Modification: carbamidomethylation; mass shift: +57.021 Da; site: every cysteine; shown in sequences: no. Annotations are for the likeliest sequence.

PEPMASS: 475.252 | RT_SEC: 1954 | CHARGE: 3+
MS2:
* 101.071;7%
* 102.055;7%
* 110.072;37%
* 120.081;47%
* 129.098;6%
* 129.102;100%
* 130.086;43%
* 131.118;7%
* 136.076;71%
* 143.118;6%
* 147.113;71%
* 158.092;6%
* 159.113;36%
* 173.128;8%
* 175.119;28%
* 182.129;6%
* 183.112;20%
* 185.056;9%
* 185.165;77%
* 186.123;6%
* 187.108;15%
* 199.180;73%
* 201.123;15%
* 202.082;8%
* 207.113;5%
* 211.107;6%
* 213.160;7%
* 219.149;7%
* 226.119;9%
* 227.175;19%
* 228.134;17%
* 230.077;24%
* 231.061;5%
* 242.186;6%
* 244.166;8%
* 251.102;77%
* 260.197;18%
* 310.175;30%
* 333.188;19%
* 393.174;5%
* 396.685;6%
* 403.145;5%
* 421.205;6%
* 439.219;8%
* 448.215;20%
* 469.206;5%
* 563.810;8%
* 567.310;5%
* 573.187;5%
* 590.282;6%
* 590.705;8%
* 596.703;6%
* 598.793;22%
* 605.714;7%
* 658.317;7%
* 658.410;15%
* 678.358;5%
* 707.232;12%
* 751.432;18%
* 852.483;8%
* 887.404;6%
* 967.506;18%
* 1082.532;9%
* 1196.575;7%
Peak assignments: 147.113: y1 | 310.175: y2 | 439.219: y3 | 567.310: y4 | 751.432: y6 | 852.483: y7 | 967.506: y8 | 1082.532: y9 | 1196.575: y10 | 598.793: y10^2 | 227.175: b2 | 129.102: y1-18 | 130.086: y1-17 | 421.205: y3-18 | 211.107: y3-18^2 | 590.282: y10-17^2 | 199.180: a2 | 403.145: int. DDTA | 102.055: Imm-E | 136.076: Imm-Y
Candidates:
  ILNDDTALKEYK isolated at M+1 (confidence 0.90)
Bonds covered: 9 of 11
Residues whose order the peaks leave open: A7-L8

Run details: Organism(s): Homo sapiens. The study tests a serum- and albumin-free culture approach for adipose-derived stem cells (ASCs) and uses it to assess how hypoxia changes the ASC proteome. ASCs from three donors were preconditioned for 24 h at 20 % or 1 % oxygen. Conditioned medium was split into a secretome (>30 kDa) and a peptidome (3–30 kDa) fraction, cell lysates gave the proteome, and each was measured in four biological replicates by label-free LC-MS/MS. Sample details: strain: primary adipose-derived stem cells; medium: StemPro E8 serum- and albumin-free medium; time: 24 h preconditioning; method: nanoUPLC C18 reversed phase, Q Exactive Plus, positive mode, label-free. Protein digestion was performed with trypsin. Fragmentation: HCD.